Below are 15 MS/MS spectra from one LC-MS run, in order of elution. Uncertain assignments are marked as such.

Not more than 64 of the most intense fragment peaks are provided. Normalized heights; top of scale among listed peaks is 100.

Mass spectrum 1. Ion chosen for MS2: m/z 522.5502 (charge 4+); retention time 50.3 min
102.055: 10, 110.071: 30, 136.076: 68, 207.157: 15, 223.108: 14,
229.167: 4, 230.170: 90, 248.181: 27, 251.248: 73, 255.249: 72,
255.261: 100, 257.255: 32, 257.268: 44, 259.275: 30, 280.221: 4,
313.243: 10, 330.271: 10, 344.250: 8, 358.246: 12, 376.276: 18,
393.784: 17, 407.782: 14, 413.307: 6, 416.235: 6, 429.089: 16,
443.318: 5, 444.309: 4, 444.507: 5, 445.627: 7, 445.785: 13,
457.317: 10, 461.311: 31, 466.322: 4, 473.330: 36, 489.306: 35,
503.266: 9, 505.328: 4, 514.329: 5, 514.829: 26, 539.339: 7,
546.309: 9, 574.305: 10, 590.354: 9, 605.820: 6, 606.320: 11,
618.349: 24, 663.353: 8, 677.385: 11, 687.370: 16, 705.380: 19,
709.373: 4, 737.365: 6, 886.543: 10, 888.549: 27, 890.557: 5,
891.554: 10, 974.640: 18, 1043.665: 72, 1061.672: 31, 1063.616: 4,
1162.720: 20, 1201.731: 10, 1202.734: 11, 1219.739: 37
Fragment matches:
y1 +K(+229.16)	376.276
y2 +P	473.330
y4^2+ +GK(+229.16)	444.309
y5 +S	974.640
y6 +S	1061.672
y7 +T	1162.720
y8 +G	1219.739
b2 +K(+229.16)M	489.306
b3 +E	618.349
b4 +S	705.380
y6-H2O	1043.665
y8-H2O	1201.731
b4-H2O	687.370
a1	330.271
a2	461.311
a3	590.354
a4	677.385
imm E	102.055
imm Y	136.076
intact tag	230.170
y8-H2O iso1	1202.734
Sequence: K(+229.16)MESYGTSSGK(+229.16)PK(+229.16)
Assignment confidence: 0.60
Other candidates: (+229.16)-KMESYGTSSGK(+229.16)PK(+229.16) (0.40)
The fragments leave the site open.

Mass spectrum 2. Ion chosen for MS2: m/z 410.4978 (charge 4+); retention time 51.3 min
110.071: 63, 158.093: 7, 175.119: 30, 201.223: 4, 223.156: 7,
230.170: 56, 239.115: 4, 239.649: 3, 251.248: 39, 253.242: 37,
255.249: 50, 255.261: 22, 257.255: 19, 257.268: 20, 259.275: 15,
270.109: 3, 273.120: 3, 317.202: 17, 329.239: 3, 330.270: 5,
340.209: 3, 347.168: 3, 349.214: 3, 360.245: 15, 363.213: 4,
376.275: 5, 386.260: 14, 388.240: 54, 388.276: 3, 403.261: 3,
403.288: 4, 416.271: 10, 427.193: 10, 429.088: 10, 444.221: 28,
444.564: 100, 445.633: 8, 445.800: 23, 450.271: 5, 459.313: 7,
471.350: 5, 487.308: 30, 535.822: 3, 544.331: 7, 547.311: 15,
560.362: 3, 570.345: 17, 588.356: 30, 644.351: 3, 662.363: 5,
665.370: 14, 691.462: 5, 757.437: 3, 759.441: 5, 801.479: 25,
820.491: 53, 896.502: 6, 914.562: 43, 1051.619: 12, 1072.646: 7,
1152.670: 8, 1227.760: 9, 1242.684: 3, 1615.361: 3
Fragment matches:
y1 +R	175.119
y3 +GD	347.168
y4 +P	444.221
y5 +K(+229.16)	801.479
y6 +L	914.562
y7 +H	1051.619
y8 +T	1152.670
b1 +(+229.16)-S	317.202
b2 +A	388.240
b3 +V	487.308
b4 +T	588.356
b5^2+ +H	363.213
y1-NH3	158.093
y2-NH3	273.120
y4-NH3	427.193
b4-H2O	570.345
b6-H2O	820.491
a2	360.245
a3	459.313
a4	560.362
int. TH	239.115
int. PGD	270.109
int. LK(+229.16)	471.350
imm H	110.071
intact tag	230.170
Sequence: (+229.16)-SAVTHLK(+229.16)PGDR
Assignment confidence: 0.99
Elemental formula: C66[13C]8H125N19[15N]2O20
Bonds covered: 9 of 10
From protein: Sorbitol dehydrogenase (A0A3Q2EBA6)
Organism: Cyprinodon variegatus
Order taken from the database: G9-D10

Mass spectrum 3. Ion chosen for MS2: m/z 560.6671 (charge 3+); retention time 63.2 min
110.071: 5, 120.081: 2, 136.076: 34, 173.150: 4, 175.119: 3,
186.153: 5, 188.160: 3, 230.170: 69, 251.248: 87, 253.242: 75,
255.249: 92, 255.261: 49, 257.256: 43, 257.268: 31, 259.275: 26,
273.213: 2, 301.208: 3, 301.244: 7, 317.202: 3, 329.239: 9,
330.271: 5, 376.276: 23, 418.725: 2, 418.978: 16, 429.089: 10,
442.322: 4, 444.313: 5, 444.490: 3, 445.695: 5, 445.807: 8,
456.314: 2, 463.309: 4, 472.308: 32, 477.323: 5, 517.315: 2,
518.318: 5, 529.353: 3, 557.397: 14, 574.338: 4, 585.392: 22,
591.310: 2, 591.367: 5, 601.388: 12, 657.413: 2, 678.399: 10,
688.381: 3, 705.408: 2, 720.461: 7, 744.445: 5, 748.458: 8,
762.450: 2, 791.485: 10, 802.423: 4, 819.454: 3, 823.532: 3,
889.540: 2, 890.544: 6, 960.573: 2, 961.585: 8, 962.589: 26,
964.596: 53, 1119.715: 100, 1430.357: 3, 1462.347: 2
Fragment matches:
y1 +K(+229.16)	376.276
y2 +T	477.323
y3 +N	591.367
y4 +N	705.408
y5 +N	819.454
b2 +K(+229.16)N	472.308
b3 +L	585.392
b4 +Y	748.458
y3-NH3	574.338
y4-NH3	688.381
y5-NH3	802.423
a1	330.271
a2	444.313
a3	557.397
a4	720.461
imm Y	136.076
intact tag	230.170
Sequence: K(+229.16)NLYINNNTK(+229.16)
Assignment confidence: 0.85
Other candidates: (+229.16)-KNLYINNNTK(+229.16) (0.15)
The fragments leave the site open.
Elemental formula: C69[13C]8H128N18[15N]2O21
Bonds covered: 8 of 9
From protein: Succinate--CoA ligase [ADP/GDP-forming] subunit alpha, mitochondrial (SUCLG1, A0A3Q2CYA6)
Organism: Cyprinodon variegatus
Order taken from the database: K1-N2

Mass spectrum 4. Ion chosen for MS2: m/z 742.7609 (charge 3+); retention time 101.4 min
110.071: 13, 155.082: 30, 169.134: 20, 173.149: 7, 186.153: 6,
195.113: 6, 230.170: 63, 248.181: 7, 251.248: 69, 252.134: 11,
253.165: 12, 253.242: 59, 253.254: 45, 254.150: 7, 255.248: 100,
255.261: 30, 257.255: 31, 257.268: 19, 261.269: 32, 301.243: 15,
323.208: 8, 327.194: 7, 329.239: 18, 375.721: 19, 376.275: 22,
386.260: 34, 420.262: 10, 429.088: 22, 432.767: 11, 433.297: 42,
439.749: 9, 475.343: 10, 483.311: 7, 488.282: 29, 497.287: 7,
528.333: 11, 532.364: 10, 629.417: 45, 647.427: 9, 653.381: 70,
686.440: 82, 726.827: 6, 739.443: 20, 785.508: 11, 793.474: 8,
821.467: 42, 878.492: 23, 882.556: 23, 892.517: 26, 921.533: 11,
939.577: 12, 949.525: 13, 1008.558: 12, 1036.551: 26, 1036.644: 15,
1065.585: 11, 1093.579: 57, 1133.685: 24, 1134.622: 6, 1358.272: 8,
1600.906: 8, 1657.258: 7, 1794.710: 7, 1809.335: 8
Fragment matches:
y1 +K(+229.16)	376.275
y2 +G	433.297
y3 +V	532.364
y4 +P	629.417
y5 +G	686.440
y6 +V	785.508
y7 +P	882.556
y8 +G	939.577
y9 +P	1036.644
y10 +P	1133.685
b1 +(+229.16)-V	329.239
b2 +G	386.260
b3 +P	483.311
b5 +P(+15.99)G	653.381
b7 +PA	821.467
b8 +G	878.492
b9 +A	949.525
b10 +S	1036.551
b11 +G	1093.579
a1	301.243
a7	793.474
a9	921.533
a11	1065.585
int. GP	155.082
int. PP	195.113
int. GPP	252.134
int. GPV	254.150
intact tag	230.170
Sequence: (+229.16)-VGPP(+15.99)GPAGASGPPGPVGPVGK(+229.16)
Assignment confidence: 0.75

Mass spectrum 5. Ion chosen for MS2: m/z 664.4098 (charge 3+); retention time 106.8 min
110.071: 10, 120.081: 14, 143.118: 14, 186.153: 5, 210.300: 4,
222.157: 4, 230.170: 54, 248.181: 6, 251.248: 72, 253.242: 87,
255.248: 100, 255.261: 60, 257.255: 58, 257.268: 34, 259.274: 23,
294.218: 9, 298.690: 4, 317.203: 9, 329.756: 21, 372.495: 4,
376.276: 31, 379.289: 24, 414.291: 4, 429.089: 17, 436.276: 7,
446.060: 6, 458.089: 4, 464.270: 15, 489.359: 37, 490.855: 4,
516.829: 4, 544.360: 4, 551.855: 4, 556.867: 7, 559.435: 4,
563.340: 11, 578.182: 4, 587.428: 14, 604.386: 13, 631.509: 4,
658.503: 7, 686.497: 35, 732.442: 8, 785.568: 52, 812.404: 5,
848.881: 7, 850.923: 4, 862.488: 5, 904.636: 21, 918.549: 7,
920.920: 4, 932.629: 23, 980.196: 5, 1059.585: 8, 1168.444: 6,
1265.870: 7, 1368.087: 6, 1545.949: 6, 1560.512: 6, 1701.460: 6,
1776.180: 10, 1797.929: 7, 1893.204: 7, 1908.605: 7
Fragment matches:
y1 +K(+229.16)	376.276
y2 +L	489.359
y3 +N(+0.98)	604.386
y4 +Q	732.442
y7 +PTE	1059.585
b1 +(+229.16)-K(+229.16)	587.428
b1^2+	294.218
b2 +V	686.497
b3 +V	785.568
b4 +F	932.629
b6-H2O^2+	556.867
a1	559.435
a2	658.503
a4	904.636
imm F	120.081
intact tag	230.170
Sequence: (+229.16)-K(+229.16)VVFPTEQN(+0.98)LK(+229.16)
Assignment confidence: 0.99
Elemental formula: C84[13C]12H158N17[15N]3O24
Bonds covered: 8 of 10
From protein: Si:ch211-117n7.7 (A0A3Q2DRQ7)
Organism: Cyprinodon variegatus
Order taken from the database: P5-E7

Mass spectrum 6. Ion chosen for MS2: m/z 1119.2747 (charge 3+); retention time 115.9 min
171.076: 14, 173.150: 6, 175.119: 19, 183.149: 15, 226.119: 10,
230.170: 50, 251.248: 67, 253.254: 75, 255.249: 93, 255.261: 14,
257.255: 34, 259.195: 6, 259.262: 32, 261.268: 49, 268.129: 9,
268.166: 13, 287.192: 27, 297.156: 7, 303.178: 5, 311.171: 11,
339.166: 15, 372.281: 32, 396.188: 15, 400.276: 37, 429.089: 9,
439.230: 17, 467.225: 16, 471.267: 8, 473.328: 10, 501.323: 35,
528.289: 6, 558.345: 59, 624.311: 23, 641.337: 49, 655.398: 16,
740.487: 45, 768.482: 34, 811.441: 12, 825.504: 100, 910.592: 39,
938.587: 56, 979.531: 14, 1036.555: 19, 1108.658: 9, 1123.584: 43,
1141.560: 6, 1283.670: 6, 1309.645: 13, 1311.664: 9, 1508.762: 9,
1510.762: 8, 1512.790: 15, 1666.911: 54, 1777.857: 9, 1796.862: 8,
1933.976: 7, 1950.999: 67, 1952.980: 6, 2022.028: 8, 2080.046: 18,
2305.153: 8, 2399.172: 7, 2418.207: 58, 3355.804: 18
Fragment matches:
y1 +R	175.119
y3 +GA	303.178
y5 +PA	471.267
y6 +G	528.289
y7 +P(+15.99)	641.337
y9 +GL	811.441
y11 +PA	979.531
y12 +G	1036.555
y13 +S	1123.584
y15 +GE	1309.645
y16 +K(+229.16)	1666.911
y21	2080.046
y25	2418.207
b1 +(+229.16)-G	287.192
b2 +L	400.276
b3 +T	501.323
b4 +G	558.345
b5 +P	655.398
b6 +I	768.482
b7 +G	825.504
b8 +L	938.587
b10 +P(+15.99)G	1108.658
y7-NH3	624.311
a1	259.195
a2	372.281
a3	473.328
a6	740.487
a8	910.592
p	3355.804
int. P(+15.99)G	171.076
int. GPA	226.119
int. P(+15.99)GP	268.129
int. GPI	268.166
int. PAGA	297.156
int. P(+15.99)GPA	339.166
int. P(+15.99)GPAG	396.188
int. P(+15.99)GPAGA	467.225
intact tag	230.170
Sequence: (+229.16)-GLTGPIGLP(+15.99)GPAGAP(+15.99)GDK(+229.16)GESGPAGLP(+15.99)GPAGAR
Assignment confidence: 0.70

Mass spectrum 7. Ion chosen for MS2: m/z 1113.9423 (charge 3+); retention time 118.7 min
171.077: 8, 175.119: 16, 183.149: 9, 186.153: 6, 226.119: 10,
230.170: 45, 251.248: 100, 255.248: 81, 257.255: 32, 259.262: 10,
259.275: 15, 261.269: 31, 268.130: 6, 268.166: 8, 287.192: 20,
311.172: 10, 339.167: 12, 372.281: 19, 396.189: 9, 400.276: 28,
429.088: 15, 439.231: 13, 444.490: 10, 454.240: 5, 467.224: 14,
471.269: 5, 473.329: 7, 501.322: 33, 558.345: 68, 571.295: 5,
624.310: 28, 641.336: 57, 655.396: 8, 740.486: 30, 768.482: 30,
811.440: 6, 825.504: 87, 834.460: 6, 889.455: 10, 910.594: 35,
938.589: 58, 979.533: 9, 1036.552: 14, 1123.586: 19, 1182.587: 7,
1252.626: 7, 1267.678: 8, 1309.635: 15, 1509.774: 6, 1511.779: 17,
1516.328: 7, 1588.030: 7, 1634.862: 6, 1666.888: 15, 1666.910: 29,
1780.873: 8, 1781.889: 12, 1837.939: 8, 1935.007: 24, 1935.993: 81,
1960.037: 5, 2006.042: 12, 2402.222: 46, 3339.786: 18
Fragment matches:
y1 +R	175.119
y5	471.269
y7 +P(+15.99)G	641.336
y9 +GL	811.440
y11 +PA	979.533
y12 +G	1036.552
y13 +S	1123.586
y14 +E	1252.626
y16 +K(+229.16)G	1666.910
y19 +PGD	1935.993
y25	2402.222
b1 +(+229.16)-G	287.192
b2 +L	400.276
b3 +T	501.322
b4 +G	558.345
b5 +P	655.396
b6 +I	768.482
b7 +G	825.504
b8 +L	938.589
y5-NH3	454.240
y7-NH3	624.310
a2	372.281
a3	473.329
a6	740.486
a8	910.594
p	3339.786
int. P(+15.99)G	171.077
int. GPA	226.119
int. P(+15.99)GP	268.130
int. GPI	268.166
int. P(+15.99)GPA	339.167
int. P(+15.99)GPAG	396.189
int. P(+15.99)GPAGA	467.224
intact tag	230.170
Sequence: (+229.16)-GLTGPIGLP(+15.99)GPAGAPGDK(+229.16)GESGPAGLP(+15.99)GPAGAR
Assignment confidence: 0.55
Other candidates: (+229.16)-GLTGPIGLPGPAGAP(+15.99)GDK(+229.16)GESGPAGLP(+15.99)GPAGAR (0.10)
The fragments leave the site open.

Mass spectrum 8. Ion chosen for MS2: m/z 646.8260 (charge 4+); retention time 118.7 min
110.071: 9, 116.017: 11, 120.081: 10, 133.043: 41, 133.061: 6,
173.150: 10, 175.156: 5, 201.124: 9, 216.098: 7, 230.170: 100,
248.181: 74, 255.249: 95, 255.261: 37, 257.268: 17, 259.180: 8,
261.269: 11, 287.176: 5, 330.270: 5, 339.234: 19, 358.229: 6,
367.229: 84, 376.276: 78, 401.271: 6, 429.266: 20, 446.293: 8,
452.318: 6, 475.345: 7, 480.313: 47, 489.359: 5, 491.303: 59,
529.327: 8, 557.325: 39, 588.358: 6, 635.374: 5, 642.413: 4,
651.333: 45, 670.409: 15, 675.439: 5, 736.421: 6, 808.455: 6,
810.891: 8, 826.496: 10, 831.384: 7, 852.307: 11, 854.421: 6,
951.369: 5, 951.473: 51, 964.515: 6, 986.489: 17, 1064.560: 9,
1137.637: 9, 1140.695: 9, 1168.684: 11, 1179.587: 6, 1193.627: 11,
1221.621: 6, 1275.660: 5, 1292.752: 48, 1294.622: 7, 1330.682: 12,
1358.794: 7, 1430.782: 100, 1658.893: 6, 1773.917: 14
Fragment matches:
y1 +K(+229.16)	376.276
y2 +V	475.345
y3 +C(+57.02)	635.374
y4 +T	736.421
y6 +PM	964.515
b2 +(+229.16)-AG	358.229
b3 +A	429.266
b4 +Q	557.325
b5 +I	670.409
b7 +VG	826.496
b13^2+	810.891
a3	401.271
a4	529.327
a5	642.413
imm H	110.071
imm F	120.081
imm C(cam)	133.043
intact tag	230.170
Sequence: (+229.16)-AGAQIVGVNC(+57.02)HFDPMTC(+57.02)VK(+229.16) and a sodium ion in place of a proton (+21.982 Da), position not fixed by the fragments
Assignment confidence: 0.90

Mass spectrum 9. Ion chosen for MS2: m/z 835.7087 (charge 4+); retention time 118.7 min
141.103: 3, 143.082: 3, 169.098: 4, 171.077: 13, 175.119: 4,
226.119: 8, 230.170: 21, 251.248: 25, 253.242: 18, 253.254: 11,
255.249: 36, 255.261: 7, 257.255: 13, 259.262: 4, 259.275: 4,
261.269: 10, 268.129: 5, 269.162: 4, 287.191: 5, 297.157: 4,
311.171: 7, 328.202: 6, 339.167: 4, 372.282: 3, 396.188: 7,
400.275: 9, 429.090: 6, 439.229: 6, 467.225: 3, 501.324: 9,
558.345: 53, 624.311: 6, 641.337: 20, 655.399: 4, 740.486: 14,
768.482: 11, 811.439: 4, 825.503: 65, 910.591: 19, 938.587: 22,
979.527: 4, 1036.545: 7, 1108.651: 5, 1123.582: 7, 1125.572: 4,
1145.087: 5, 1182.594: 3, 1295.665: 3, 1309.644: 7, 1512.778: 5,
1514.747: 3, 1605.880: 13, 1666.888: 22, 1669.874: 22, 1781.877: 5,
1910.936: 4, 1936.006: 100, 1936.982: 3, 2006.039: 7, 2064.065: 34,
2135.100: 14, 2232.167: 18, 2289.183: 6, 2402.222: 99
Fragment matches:
y1 +R	175.119
y7	641.337
y9 +GL	811.439
y11 +PA	979.527
y12 +G	1036.545
y13 +S	1123.582
y15 +GE	1309.644
y16 +K(+229.16)	1666.888
y19 +PGD	1936.006
y21 +GA	2064.065
y22 +A	2135.100
y23 +P	2232.167
y24 +G	2289.183
y24^2+	1145.087
y25 +P(+15.99)	2402.222
b1 +(+229.16)-G	287.191
b2 +L	400.275
b3 +T	501.324
b4 +G	558.345
b5 +P	655.399
b6 +I	768.482
b7 +G	825.503
b8 +L	938.587
b10 +P(+15.99)G	1108.651
y7-NH3	624.311
a2	372.282
a6	740.486
a8	910.591
int. PA-CO	141.103
int. P(+15.99)G-CO	143.082
int. PA	169.098
int. P(+15.99)G	171.077
int. GPA	226.119
int. P(+15.99)GP	268.129
int. PAGA	297.157
int. P(+15.99)GPA	339.167
int. P(+15.99)GPAG	396.188
int. P(+15.99)GPAGA	467.225
intact tag	230.170
Sequence: (+229.16)-GLTGPIGLP(+15.99)GPAGAPGDK(+229.16)GESGPAGLP(+15.99)GPAGAR
Assignment confidence: 0.70

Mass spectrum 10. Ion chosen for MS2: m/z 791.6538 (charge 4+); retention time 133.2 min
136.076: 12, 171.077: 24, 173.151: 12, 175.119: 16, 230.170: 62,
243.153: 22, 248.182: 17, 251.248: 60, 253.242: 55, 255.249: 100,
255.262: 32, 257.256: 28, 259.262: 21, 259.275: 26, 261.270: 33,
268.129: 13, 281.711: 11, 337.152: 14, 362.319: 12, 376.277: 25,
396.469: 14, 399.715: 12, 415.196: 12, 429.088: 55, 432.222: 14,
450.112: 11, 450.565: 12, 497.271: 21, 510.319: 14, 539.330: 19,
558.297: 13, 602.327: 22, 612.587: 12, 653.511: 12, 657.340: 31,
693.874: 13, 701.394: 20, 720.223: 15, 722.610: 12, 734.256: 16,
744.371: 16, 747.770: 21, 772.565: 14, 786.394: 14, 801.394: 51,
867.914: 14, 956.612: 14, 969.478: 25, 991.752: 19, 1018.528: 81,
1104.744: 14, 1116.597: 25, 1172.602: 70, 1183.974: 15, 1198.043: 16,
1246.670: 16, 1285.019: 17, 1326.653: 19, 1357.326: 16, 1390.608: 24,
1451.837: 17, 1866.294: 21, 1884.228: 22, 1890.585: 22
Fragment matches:
y1 +R	175.119
y4 +P(+15.99)GS	432.222
y6 +GL	602.327
y7 +V	701.394
y10 +P(+15.99)GF	1018.528
y11^2+ +P	558.297
y12 +G	1172.602
b5	657.340
b6 +S	744.371
b7 +G	801.394
b9 +PA	969.478
y4-NH3	415.196
int. P(+15.99)GP	268.129
intact tag	230.170
Sequence: (+229.16)-GPSGESGPAGSP(+15.99)GAP(+15.99)GPSGLLGPP(+15.99)GFVGLP(+15.99)GSR
Assignment confidence: 0.30

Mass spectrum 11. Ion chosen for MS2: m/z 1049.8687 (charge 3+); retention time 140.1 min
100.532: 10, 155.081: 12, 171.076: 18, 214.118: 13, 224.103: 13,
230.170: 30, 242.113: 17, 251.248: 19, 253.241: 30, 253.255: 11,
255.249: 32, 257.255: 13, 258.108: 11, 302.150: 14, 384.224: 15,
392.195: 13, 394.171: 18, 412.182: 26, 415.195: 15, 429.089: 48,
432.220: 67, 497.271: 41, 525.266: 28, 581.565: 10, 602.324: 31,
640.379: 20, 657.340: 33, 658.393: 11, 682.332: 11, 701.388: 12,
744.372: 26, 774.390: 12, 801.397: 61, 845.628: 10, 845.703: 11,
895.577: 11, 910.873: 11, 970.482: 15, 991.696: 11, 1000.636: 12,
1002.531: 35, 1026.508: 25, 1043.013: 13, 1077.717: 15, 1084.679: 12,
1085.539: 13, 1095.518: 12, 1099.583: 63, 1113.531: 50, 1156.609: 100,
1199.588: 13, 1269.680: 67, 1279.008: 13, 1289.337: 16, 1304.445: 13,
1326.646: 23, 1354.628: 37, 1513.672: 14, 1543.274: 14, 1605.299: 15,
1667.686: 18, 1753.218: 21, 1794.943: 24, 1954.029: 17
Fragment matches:
y4	432.220
y6 +GL	602.324
y7 +V	701.388
y10 +PGF	1002.531
y11 +P	1099.583
y12 +G	1156.609
y13 +L	1269.680
b5	657.340
b6 +S	744.372
b7 +G	801.397
b10 +PAG	1026.508
b11 +S	1113.531
b14 +P(+15.99)GA	1354.628
y3-NH3	302.150
y4-NH3	415.195
b11-H2O	1095.518
a11	1085.539
a14	1326.646
int. GP	155.081
int. P(+15.99)G	171.076
int. PSG-H2O	224.103
int. PSG	242.113
int. GSP(+15.99)	258.108
int. P(+15.99)GAP(+15.99)G	412.182
int. P(+15.99)GPSGL	525.266
intact tag	230.170
Sequence: (+229.16)-GPSGESGPAGSP(+15.99)GAP(+15.99)GPSGLLGPPGFVGLP(+15.99)GSR
Assignment confidence: 0.35

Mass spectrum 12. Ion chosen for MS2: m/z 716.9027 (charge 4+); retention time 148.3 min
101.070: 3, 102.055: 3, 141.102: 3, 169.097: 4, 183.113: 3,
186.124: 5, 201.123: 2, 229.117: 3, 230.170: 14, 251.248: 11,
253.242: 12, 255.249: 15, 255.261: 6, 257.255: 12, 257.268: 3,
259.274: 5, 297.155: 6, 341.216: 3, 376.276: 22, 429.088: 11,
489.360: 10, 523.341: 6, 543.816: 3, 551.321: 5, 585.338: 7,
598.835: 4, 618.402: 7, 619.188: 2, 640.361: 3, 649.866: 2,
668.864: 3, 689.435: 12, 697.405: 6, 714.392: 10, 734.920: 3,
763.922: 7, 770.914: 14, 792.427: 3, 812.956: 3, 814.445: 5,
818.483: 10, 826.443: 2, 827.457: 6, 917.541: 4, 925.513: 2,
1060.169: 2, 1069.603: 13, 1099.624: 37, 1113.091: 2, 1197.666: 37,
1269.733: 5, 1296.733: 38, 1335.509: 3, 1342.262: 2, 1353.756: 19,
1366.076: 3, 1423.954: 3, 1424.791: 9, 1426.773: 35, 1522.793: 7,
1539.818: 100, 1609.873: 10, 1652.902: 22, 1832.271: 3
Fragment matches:
y1 +K(+229.16)	376.276
y2 +F	523.341
y4 +SS	697.405
y5 +E	826.443
y6 +V	925.513
b8	1099.624
b9^2+ +P	598.835
b11 +TE	1426.773
b10-H2O^2+	640.361
b13-NH3	1609.873
int. IGAV	341.216
imm E	102.055
intact tag	230.170
Sequence: (+229.16)-RLTPLSSDPTEVTAIGAVESSFK(+229.16) via the M+1 peak
Assignment confidence: 0.90
Elemental formula: C121[13C]8H213N29[15N]2O41
Bonds covered: 8 of 22
Order taken from the database: R1-D8, T10-E11, V12-A17

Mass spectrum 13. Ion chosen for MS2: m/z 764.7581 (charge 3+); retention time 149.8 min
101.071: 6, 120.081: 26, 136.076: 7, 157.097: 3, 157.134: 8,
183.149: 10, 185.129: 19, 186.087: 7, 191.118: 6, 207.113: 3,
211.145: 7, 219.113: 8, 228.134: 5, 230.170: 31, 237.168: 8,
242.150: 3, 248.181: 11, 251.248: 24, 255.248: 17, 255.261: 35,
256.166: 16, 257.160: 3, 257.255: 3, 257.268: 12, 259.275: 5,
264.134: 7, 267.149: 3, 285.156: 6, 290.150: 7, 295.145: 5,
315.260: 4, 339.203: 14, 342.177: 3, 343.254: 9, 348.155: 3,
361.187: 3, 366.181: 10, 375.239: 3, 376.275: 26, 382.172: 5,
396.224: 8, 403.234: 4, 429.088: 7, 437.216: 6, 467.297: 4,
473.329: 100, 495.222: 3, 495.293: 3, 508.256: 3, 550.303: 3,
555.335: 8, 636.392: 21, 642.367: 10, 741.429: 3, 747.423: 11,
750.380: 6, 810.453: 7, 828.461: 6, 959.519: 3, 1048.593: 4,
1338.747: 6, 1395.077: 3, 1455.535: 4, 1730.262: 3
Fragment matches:
y1 +K(+229.16)	376.275
y2 +P	473.329
y2^2+	237.168
y3 +Y	636.392
y8	1048.593
b2 +IA	185.129
b3 +A	256.166
b4 +F	403.234
b5 +F	550.303
b7 +AE	750.380
y4-NH3	747.423
a2	157.134
a4	375.239
int. GV	157.097
int. PI-CO	183.149
int. QG	186.087
int. AF-CO	191.118
int. PI	211.145
int. AF	219.113
int. VQ	228.134
int. IQ	242.150
int. FF-CO	267.149
int. QGV	285.156
int. AAF	290.150
int. FF	295.145
int. PIQ	339.203
int. QGVG	342.177
int. FAE	348.155
int. AFF	366.181
int. PIQG	396.224
int. AAFF	437.216
int. FFAE	495.222
int. PIQGV	495.293
imm Q	101.071
imm F	120.081
imm Y	136.076
intact tag	230.170
Sequence: IAAFFAEPIQGVGGAVQYPK(+229.16)
Assignment confidence: 0.90
Elemental formula: C106[13C]4H167N24[15N]O28
Bonds covered: 9 of 19
Order taken from the database: I1-A2, A6-E7, P8-V12, G13-Q17

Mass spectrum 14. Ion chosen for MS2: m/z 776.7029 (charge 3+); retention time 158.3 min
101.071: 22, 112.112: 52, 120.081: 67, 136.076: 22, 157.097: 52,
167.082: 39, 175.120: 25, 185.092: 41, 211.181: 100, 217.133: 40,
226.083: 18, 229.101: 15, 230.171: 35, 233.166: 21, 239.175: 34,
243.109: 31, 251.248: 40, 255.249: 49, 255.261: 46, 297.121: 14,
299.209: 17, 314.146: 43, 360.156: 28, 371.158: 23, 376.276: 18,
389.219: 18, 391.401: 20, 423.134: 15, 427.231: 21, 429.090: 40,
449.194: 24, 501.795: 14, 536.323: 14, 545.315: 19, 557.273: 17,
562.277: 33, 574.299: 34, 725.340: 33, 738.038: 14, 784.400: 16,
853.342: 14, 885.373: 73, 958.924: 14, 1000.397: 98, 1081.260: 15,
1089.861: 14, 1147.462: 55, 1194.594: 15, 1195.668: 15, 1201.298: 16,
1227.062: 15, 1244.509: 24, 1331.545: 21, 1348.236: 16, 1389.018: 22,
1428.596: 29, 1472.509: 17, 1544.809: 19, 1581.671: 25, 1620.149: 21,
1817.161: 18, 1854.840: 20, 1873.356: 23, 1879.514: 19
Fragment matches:
y1 +R	175.120
y3 +C(+57.02)N	449.194
y4 +L	562.277
y5 +Y	725.340
y6 +C(+57.02)	885.373
y7 +D	1000.397
y8 +F	1147.462
y9 +P	1244.509
y10 +S	1331.545
y11 +P	1428.596
b3 +FLQ	389.219
b5 +NA	574.299
b5-NH3	557.273
b8-NH3	784.400
a2	233.166
int. QNA	314.146
int. PFD	360.156
int. FDC(+57.02)	423.134
int. LQNA	427.231
imm Q	101.071
imm F	120.081
imm Y	136.076
Sequence: FLQNAIGGVPSPFDC(+57.02)YLC(+57.02)NR
Assignment confidence: 0.99
Elemental formula: C103H154N28O30S2
Bonds covered: 12 of 19
From protein: Cystathionine gamma-lyase (A0A3Q2CUV2)
Organism: Cyprinodon variegatus
Order taken from the database: F1-Q3, N4-A5, I6-V9, C18-N19

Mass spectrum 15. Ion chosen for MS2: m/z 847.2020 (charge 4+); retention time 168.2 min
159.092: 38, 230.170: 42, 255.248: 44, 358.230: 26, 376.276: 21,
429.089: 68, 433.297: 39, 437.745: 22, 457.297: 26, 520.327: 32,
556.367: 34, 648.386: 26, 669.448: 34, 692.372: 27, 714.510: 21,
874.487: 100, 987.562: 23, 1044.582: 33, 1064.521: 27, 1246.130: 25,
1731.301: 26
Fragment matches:
y1 +K(+229.16)	376.276
y2 +G	433.297
y3 +S	520.327
y4 +Q	648.386
y6 +PE	874.487
y6^2+	437.745
b1 +(+229.16)-Q	358.230
b2 +V	457.297
b3 +V	556.367
b4 +L	669.448
b8	987.562
b9 +G	1044.582
imm W	159.092
intact tag	230.170
Sequence: (+229.16)-QVVLGSSSGPGQGLLVNSWMGDIPEQSGK(+229.16)
Assignment confidence: 0.90
Elemental formula: C142[13C]8H243N37[15N]2O47S
Bonds covered: 11 of 28
From protein: Ependymin-like (A0A3Q2CNJ9)
Organism: Cyprinodon variegatus
Order taken from the database: G5-S8, P10-I23, P24-E25

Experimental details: In terms of species, the sample is from Cyprinodon variegatus. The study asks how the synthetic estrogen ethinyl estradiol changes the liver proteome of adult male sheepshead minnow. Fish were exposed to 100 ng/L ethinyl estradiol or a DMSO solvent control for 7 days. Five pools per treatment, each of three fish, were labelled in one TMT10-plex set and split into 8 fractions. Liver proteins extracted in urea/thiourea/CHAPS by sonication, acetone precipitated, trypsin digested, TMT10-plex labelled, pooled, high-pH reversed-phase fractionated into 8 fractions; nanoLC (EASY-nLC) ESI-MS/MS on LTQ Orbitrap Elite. Experimental condition: run type: fraction series; material: liver; sex: male; TMT mix: 5 ethinyl estradiol 100 ng/L pools and 5 solvent control (DMSO) pools; time: 7 days exposure. Enzymatic digestion was performed using trypsin. Instrument: LTQ Orbitrap Elite.